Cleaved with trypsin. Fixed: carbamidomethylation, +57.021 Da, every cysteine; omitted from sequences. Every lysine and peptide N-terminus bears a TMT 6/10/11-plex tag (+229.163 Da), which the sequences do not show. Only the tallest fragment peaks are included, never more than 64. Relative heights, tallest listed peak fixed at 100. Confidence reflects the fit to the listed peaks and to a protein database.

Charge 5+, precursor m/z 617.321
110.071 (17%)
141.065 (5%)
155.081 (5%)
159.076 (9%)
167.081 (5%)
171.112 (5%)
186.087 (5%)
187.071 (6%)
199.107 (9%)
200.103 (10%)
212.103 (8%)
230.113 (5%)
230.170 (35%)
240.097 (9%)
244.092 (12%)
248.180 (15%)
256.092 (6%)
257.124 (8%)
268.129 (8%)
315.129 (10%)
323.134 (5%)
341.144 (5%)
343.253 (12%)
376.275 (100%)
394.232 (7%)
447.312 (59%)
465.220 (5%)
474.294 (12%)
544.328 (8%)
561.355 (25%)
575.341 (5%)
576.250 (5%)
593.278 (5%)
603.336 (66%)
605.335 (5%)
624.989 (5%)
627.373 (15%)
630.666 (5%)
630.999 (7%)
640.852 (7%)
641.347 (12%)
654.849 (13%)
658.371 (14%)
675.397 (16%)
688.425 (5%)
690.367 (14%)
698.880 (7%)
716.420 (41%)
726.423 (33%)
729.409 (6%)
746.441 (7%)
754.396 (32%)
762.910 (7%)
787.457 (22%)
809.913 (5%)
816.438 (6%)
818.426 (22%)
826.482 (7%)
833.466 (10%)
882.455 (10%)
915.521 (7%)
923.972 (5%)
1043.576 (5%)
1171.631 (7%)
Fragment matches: 376.275 (y(1)), 447.312 (y(2)), 561.355 (y(3)), 675.397 (y(4)), 746.441 (y(5)), 833.466 (y(6)), 343.253 (b(1)), 474.294 (b(2)), 603.336 (b(3)), 716.420 (b(4)), 787.457 (b(5)), 915.521 (b(6)), 1043.576 (b(7)), 1171.631 (b(8)), 654.849 (b(9)(2+)), 690.367 (b(10)(2+)), 754.396 (b(11)(2+)), 818.426 (b(12)(2+)), 882.455 (b(13)(2+)), 544.328 (y(3)-17), 658.371 (y(4)-17), 729.409 (y(5)-17), 816.438 (y(6)-17), 809.913 (b(12)-17(2+)), 923.972 (b(14)-18(2+)), 575.341 (a(3)), 688.425 (a(4)), 141.065 (int. AS-18), 159.076 (int. AS), 186.087 (int. AN), 187.071 (int. AD), 200.103 (int. AQ), 212.103 (int. QT-18), 230.113 (int. QT), 244.092 (int. GAD), 257.124 (int. QQ), 315.129 (int. AGAD), 465.220 (int. QQHA), 110.071 (H immonium), 230.170 (whole tag)
Suggested sequence: LMEIAQQQHAQQQTAGADASANNAK
Assignment confidence: 99%
Runners-up: none close
Modifications: only the fixed ones
Elemental formula: C122[13C]8H214N38[15N]2O44S
Theoretical neutral mass: 3081.5667 Da
Intensity explained: 77%
Cleavages seen: 19 of 24
Residues the ladder does not order: T14-A19